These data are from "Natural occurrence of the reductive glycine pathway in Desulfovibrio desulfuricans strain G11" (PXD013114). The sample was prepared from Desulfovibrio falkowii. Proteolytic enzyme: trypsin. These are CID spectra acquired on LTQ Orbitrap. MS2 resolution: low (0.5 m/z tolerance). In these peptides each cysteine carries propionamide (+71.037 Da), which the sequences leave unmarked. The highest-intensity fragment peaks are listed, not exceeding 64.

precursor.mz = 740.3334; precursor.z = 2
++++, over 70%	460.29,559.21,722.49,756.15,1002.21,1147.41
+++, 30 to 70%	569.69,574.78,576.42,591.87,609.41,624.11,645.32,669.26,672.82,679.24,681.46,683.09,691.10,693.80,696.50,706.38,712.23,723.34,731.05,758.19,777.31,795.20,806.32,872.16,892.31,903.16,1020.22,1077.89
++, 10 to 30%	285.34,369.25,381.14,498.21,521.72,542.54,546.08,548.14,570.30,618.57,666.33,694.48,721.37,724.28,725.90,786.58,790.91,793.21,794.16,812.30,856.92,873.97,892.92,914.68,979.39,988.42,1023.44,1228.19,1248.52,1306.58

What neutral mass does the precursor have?
Neutral mass: 1478.652 Da; formula: (m/z − 1.00728) × 2.

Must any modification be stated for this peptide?
No, there is none to report.

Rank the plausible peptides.
EGQSWDAFVNNGR
Confidence: 0.99

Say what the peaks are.
460.29: y(4); 559.21: y(5); 570.30: b(5)-18; 706.38: y(6); 731.05: p-18^2; 777.31: y(7); 892.31: y(8); 1020.22: b(9); 1248.52: b(11)

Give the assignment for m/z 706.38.
It is y(6) at m/z 706.38: the last 6 residues (FVNNGR), charge 1+.